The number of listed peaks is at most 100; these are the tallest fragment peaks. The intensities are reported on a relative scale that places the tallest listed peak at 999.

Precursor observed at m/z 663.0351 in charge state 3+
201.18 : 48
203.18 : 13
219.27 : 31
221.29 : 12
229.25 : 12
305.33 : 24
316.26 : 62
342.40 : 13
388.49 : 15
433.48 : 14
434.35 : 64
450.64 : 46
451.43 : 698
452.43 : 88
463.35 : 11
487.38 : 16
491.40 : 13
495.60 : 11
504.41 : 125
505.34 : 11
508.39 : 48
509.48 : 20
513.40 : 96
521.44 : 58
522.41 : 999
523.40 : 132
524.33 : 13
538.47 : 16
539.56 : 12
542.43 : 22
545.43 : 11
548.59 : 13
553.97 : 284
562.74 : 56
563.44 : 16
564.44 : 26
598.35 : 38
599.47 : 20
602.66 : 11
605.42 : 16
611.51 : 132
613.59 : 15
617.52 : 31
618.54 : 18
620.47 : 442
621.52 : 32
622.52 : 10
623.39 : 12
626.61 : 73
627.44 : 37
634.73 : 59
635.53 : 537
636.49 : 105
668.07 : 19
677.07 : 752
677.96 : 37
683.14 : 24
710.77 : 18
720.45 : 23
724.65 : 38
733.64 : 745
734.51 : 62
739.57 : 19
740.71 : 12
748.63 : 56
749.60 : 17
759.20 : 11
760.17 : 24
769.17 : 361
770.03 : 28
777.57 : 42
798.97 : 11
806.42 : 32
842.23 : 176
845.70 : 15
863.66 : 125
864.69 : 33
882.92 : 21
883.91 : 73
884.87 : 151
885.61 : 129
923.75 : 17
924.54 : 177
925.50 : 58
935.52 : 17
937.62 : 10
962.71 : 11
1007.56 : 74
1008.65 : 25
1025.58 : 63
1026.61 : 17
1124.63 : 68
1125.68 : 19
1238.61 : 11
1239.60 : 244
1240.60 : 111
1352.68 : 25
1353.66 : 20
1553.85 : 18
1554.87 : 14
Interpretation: [iTRAQ8plex]-EGNDGFTVDILAK[iTRAQ8plex]
Match confidence: 0.99
Mods: an iTRAQ 8-plex tag on the N-terminus and an iTRAQ 8-plex tag on K13
Protein: Biorientation of chromosomes in cell division 1-like 1 (Bod1l1, M0RC54)
Location: 1342-1354
Neutral mass: 1986.083 Da
Peak labels:
mz,ion
434.35,b1
451.43,y1
452.43,y1 isotope
504.41,y2-18 or b7-18^2
513.40,b7^2
522.41,y2
523.40,y2 isotope
553.97,b8-18^2
611.51,b9-18^2
617.52,y3-18
620.47,b9^2
634.73,y9^2
635.53,y3
636.49,y3 isotope
677.07,b10^2
683.14,y10-18^2
720.45,b4
733.64,b11^2
748.63,y4
749.60,y4 isotope
769.17,b12^2
863.66,y5
864.69,y5 isotope
924.54,b6
925.50,b6 isotope
962.71,y6
1007.56,b7-18
1008.65,b7-18 isotope
1025.58,b7
1026.61,b7 isotope
1124.63,b8
1125.68,b8 isotope
1239.60,b9
1240.60,b9 isotope
1352.68,b10
1353.66,b10 isotope

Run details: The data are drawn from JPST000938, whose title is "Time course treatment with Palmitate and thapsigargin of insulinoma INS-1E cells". organism=Rattus rattus. Conditions of this sample: material: INS-1E insulinoma cells; strain: INS-1E. For digestion, trypsin was used. The instrument was LTQ Orbitrap Velos, and the fragmentation method was CID. Fragment m/z values are accurate only to about 0.5.